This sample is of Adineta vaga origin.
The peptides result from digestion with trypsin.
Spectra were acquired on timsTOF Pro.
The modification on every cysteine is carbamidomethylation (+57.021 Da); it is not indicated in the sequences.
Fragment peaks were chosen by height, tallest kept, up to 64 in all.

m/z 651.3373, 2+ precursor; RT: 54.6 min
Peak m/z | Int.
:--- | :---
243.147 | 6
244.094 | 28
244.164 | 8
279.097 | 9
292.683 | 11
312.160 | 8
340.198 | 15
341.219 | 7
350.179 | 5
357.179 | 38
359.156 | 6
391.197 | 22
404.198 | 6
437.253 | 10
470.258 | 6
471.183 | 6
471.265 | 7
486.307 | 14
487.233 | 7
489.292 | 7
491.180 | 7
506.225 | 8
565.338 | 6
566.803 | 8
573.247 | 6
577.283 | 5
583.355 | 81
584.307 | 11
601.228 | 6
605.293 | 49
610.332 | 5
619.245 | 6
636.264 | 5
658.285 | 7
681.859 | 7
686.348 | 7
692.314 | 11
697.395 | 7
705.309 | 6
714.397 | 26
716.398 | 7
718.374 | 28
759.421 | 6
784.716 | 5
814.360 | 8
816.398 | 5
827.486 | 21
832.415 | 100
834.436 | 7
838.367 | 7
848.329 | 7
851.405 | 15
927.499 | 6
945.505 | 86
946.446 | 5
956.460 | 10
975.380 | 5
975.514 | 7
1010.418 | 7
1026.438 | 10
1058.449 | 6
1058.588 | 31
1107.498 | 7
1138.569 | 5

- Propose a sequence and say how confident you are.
  DQIINIVDSER - confident

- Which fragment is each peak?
  244.09 [b2+], 341.22 [int(IIN)], 357.18 [b3+], 391.20 [y3+], 470.26 [b4+], 506.23 [y4+], 584.31 [b5+], 605.29 [y5+], 697.40 [b6+], 718.37 [y6+], 832.42 [y7+], 927.50 [y8-H2O+], 945.51 [y8+], 1058.59 [y9+]
Apparently also in the isolation window: WFQQTYDGVIMPGGKPK, 3+, precursor 651.33. Ions: 486.31 [y5+], 714.40 [y7+], 827.49 [y8+], 1026.44 [b8+]